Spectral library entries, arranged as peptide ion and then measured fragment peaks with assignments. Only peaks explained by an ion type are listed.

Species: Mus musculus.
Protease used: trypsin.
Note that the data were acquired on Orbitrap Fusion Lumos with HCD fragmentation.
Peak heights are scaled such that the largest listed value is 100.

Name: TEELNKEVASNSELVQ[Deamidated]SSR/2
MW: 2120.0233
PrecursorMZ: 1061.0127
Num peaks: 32
203.102 6 a2
231.096 15 b2
243.144 8 internal-NK
349.181 9 y3
360.138 39 b3
372.185 6 internal-NKE
473.221 15 b4
478.224 16 y4
485.269 7 internal-ELNK
577.292 13 y5
690.372 9 y6
767.884 15 y14^2
824.906 14 y15^2
826.389 11 b7-H2O
827.375 7 b7-NH3
844.402 24 b7
906.443 9 y8
937.450 6 y17-NH3^2
943.467 19 b8
945.972 11 y17^2
1014.505 6 b9
1020.492 19 y9
1052.502 39 precursor-NH3^2
1107.521 58 y10
1160.555 7 y11-H2O
1178.557 93 y11
1277.624 74 y12
1388.657 7 y13-H2O
1389.646 8 y13-NH3
1406.668 100 y13
1534.765 26 y14
1648.805 24 y15
Estimated confidence: very strong, 99%

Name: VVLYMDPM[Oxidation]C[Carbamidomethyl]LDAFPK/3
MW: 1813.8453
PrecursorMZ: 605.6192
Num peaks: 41
147.112 9 y1
171.148 82 a2
185.164 5 internal-VL-CO
199.143 57 b2
213.158 5 internal-VL
219.112 9 internal-AF
226.154 16 y2-H2O
244.164 100 y2
245.094 21 internal-PM[Oxidation]
249.158 70 internal-LY-CO
267.115 14 internal-YM-CO
277.153 42 internal-LY
295.109 6 internal-YM
312.227 25 b3
376.221 6 internal-VLY
389.147 8 internal-C[Carbamidomethyl]LD
391.232 16 y3
405.124 10 internal-PM[Oxidation]C[Carbamidomethyl]
410.136 21 internal-YMD
447.294 5 a4
460.184 10 internal-C[Carbamidomethyl]LDA
462.269 26 y4
475.289 8 b4
515.752 23 y9-CH4SO^2
518.207 7 internal-PM[Oxidation]C[Carbamidomethyl]L
523.220 22 internal-LYMD
547.751 74 y9^2
577.295 35 y5
633.234 25 internal-PM[Oxidation]C[Carbamidomethyl]LD
690.378 23 y6
704.270 8 internal-PM[Oxidation]C[Carbamidomethyl]LDA
721.354 17 b6
850.407 57 y7
933.443 12 y8-CH4SO
997.440 15 y8
1030.495 32 y9-CH4SO
1094.493 42 y9
1145.522 10 y10-CH4SO
1209.519 12 y10
1276.561 6 y11-CH4SO
1340.561 10 y11
Estimated confidence: very strong, 98%